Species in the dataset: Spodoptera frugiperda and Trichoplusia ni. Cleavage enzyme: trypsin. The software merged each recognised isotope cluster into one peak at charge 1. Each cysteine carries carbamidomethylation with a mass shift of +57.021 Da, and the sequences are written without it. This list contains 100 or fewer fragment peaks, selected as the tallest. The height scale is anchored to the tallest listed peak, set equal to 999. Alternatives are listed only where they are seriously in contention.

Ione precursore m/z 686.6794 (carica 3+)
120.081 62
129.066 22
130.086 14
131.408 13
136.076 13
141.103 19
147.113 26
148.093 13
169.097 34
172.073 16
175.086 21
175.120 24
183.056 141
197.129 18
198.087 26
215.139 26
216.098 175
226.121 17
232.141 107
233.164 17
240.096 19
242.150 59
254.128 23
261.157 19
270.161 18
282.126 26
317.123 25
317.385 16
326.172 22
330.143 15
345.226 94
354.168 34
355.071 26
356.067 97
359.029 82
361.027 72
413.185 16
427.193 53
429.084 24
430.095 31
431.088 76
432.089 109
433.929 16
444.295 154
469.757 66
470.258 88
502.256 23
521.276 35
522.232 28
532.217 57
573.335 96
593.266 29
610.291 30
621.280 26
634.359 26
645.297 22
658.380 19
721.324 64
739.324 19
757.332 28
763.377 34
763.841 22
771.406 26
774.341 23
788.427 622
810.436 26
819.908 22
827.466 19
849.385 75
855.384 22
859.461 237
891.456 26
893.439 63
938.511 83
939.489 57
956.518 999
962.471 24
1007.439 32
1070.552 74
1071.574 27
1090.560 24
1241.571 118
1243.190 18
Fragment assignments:
* 141.103 = int. PA-CO
* 169.097 = int. PA
* 175.120 = y1
* 197.129 = int. LT-H2O
* 198.087 = b2-H2O
* 215.139 = int. LT
* 216.098 = b2
* 232.141 = y2
* 317.123 = int. NW[+15.9949]
* 330.143 = b3
* 345.226 = y3
* 444.295 = y4
* 469.757 = y9-H2O^2
* 532.217 = b4
* 573.335 = y5
* 645.297 = b5
* 771.406 = y7-NH3
* 774.341 = b6
* 788.427 = y7
* 859.461 = y8
* 938.511 = y9-H2O
* 939.489 = y9-NH3
* 956.518 = y9
* 1070.552 = y10
Interpretation: TNNW[+15.9949]IELTNPATNEVIGR (prob. 0.90)
Mods: oxidation on W4 | Formula: C88H140N26O31 | Calculated monoisotopic mass: 2057.0178 Da | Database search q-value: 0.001 | Order not shown by the fragments: T1-N2, L7-T8, T12-N13